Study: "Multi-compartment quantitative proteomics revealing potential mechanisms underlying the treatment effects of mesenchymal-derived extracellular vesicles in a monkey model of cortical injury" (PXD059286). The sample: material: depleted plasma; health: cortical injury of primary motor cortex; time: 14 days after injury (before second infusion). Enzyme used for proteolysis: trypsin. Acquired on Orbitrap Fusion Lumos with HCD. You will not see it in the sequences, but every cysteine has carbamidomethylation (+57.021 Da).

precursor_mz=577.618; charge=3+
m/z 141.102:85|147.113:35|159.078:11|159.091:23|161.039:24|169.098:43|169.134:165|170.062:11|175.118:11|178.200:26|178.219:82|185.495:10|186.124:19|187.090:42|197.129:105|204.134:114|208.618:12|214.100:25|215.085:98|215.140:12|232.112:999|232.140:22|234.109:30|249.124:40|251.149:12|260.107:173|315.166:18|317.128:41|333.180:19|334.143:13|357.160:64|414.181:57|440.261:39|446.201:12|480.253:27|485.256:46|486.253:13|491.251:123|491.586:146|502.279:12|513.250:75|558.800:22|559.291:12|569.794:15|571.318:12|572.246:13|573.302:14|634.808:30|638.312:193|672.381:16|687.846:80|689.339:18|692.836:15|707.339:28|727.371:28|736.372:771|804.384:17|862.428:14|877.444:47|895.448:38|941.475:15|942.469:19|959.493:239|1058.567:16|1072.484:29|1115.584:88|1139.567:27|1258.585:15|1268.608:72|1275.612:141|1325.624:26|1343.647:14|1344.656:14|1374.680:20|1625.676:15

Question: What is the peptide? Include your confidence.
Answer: CVPVCGVPREPFEGK (confident)

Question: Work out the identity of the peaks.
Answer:
147.113 y1+
169.134 internal VP-CO
186.124 y2-H2O+
197.129 internal VP
204.134 y2+
232.112 a2+
260.107 b2+
315.166 y3-H2O+
317.128 internal VCG
333.180 y3+
334.143 internal FEG
357.160 b3+
414.181 internal PVCG
480.253 y4+
491.251 y13+++
491.586 y13+++ isotope
513.250 b9++
559.291 y5-H2O+
638.312 y11++
687.846 y12++
727.371 y13-H2O++
736.372 y13++
941.475 y8-H2O+
942.469 y8-NH3+
959.493 y8+
1058.567 y9+
1115.584 y10+
1258.585 y11-NH3+
1275.612 y11+
1374.680 y12+